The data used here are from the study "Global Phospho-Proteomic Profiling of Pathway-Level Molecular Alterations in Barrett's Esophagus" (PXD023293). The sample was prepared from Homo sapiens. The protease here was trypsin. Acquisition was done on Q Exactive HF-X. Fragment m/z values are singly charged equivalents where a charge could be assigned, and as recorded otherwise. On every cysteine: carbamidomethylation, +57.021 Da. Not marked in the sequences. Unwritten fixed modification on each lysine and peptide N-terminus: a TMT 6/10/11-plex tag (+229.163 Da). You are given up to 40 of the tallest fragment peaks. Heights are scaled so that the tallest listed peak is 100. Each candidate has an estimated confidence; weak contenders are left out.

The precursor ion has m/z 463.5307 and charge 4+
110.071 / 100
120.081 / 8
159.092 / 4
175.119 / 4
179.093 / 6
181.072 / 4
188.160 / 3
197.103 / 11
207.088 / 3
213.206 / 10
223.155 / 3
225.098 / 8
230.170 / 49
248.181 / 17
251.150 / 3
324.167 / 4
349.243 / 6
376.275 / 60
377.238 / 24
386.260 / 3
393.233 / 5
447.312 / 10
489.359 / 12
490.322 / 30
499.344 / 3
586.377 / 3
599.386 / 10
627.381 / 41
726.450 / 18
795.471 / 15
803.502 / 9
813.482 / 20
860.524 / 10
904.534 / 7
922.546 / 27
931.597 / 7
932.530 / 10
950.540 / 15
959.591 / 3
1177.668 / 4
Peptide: FIHVSHLNANIK (confidence 0.99)
Bond coverage: 9 of 11 | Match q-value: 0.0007 | Protein match: NADH dehydrogenase [ubiquinone] 1 alpha subcomplex subunit 9, mitochondrial (NDUFA9, Q16795) | Location: 164-175 | Species: Homo sapiens | Residues whose order the peaks leave open: L7-N8, A9-N10
Assigned peaks:
| m/z | ion |
|---|---|
| 110.07 | immonium H |
| 120.08 | immonium F |
| 197.10 | internal SH-28 |
| 207.09 | internal SH-18 |
| 223.16 | internal IH-28 |
| 225.10 | internal SH |
| 230.17 | tag ion |
| 251.15 | internal IH |
| 324.17 | internal HVS |
| 349.24 | a1 |
| 376.28 | y1 |
| 377.24 | b1 |
| 489.36 | y2 |
| 490.32 | b2 |
| 586.38 | y3-17 |
| 599.39 | a3 |
| 627.38 | b3 |
| 726.45 | b4 |
| 795.47 | b5-18 |
| 813.48 | b5 |
| 922.55 | a6 |
| 932.53 | b6-18 |
| 950.54 | b6 |
| 1177.67 | b8 |